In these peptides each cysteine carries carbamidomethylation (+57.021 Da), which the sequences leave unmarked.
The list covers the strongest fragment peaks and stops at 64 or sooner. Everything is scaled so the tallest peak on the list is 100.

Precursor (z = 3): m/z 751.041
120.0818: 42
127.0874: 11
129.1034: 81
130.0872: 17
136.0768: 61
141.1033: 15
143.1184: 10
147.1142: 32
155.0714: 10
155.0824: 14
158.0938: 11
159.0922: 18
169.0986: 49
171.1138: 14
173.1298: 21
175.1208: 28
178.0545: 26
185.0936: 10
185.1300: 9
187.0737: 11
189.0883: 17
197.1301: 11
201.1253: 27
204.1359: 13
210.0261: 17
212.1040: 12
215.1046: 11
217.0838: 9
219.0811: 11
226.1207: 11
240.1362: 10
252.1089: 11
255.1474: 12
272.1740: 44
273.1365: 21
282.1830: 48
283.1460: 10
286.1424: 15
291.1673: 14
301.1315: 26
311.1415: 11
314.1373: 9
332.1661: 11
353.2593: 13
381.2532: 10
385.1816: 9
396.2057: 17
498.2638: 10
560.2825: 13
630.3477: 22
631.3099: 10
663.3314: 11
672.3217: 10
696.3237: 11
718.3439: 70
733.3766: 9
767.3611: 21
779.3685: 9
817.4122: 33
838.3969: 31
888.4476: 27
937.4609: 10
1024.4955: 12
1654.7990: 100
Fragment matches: 158.0938 y1-NH3, 175.1208 y1, 189.0883 a2, 217.0838 b2, 255.1474 y2-NH3, 272.1740 y2, 282.1830 PAL internal, 286.1424 a3, 314.1373 b3, 381.2532 PALV internal, 498.2638 b5, 631.3099 y5, 696.3237 PPKDEE internal, 718.3439 y6, 817.4122 y7, 888.4476 y8, 1654.7990 y15
Match: SEPALVPPKDEEAAVSTEEPR - 99%
Intensity explained: 35% | Cleavages seen: 10 of 20 | From protein: Protein prenyltransferase alpha subunit repeat-containing protein 1 (PTAR1, Q7Z6K3) | Location: 265-285 | Protein's organism: Homo sapiens | Neutral mass: 2250.101 Da | Residues the ladder does not order: S1-E2, A4-L5, P7-A13, T17-E19

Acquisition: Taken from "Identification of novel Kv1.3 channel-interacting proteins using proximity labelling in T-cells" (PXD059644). Sample organism: Homo sapiens. The sample: strain: Jurkat clone E6-1; material: cells; medium: RPMI-1640 with 10% FBS. Digestion: trypsin. MS used: Q Exactive. These are deconvoluted peaks, so an ion of higher charge, the precursor included, can appear at its 1+ m/z.